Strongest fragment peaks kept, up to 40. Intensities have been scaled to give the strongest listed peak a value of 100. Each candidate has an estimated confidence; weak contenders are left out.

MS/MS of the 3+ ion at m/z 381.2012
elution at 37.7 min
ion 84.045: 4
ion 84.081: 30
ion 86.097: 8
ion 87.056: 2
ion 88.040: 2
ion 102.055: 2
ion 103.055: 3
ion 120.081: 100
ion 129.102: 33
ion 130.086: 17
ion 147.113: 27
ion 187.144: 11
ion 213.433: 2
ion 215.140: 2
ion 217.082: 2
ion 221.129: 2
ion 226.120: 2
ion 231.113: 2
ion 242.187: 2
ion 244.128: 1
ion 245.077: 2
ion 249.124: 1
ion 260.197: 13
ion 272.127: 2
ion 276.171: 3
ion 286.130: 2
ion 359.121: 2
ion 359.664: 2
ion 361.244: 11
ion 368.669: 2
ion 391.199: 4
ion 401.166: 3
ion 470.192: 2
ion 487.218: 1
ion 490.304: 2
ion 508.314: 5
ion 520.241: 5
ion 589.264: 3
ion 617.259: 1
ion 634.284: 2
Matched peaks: 84.045 [imm. E-18], 84.081 [imm. K-17], 86.097 [imm. L/I], 87.056 [imm. N], 88.040 [imm. D], 102.055 [imm. E], 120.081 [imm. F], 129.102 [y1-18], 130.086 [y1-17], 147.113 [y1], 187.144 [int(TL-28)], 215.140 [int(TL)], 217.082 [int(DE-28)], 221.129 [int(FT-28)], 231.113 [int(FT-18)], 242.187 [y2-18], 244.128 [int(KD)], 245.077 [int(DE)], 249.124 [int(FT)], 260.197 [y2], 276.171 [b2], 359.121 [int(DEN)], 361.244 [y3], 391.199 [b3], 487.218 [int(KDEN)], 490.304 [y4-18], 508.314 [y4], 520.241 [b4], 617.259 [b5-17], 634.284 [b5]
Proposed sequence: FKDENFTLK (confidence 0.99)
PTMs: none | Calculated mass: 1140.5815 Da | Share of listed intensity explained: 93% | Bond coverage: 7 of 8 | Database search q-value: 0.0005 | Observed mass: 1140.582 Da

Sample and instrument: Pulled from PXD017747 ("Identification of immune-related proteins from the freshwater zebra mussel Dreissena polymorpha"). The sample is from Dreissena polymorpha. The sample was digested using trypsin. Spectra were acquired on Q Exactive HF.